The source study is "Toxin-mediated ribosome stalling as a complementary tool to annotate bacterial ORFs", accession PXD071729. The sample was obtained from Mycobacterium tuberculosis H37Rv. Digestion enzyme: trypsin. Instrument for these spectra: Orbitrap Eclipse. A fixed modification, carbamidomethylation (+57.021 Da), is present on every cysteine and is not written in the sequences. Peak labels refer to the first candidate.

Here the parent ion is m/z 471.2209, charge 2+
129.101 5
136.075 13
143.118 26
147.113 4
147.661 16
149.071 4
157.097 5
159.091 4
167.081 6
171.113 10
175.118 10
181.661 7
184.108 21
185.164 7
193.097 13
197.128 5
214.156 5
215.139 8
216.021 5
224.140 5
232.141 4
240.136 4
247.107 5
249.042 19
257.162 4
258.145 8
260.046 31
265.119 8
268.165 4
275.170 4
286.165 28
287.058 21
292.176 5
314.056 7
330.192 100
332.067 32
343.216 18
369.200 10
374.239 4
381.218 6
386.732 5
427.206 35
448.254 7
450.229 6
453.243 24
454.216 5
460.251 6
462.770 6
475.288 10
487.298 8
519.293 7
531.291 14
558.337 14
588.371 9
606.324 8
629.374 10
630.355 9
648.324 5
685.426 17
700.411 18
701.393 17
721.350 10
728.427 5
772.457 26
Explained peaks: 175.118 y1 +R, 450.229 y4 +TSS, 606.324 y6 +GV, 721.350 y7 +D, 531.291 y5-H2O, 193.097 a2, 136.075 immonium Y
Rank 1: GYDGVTSSR 90%
PTMs: none
Elemental formula: C38H60N12O16
Precursor mass error: +2.4 ppm
Share of listed intensity explained: 9%
Bonds covered: 4 of 8
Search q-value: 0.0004
From protein: Possible acyltransferase (Rv3814c, O07809)
Residues: 246-254
Another precursor seems to contribute: AVSPLTVQK/2 at m/z 471.78, with 147.113 y1, 171.113 b2, 258.145 b3, 275.170 y2, 374.239 y3, 475.288 y4, 588.371 y5, 685.426 y6, 772.457 y7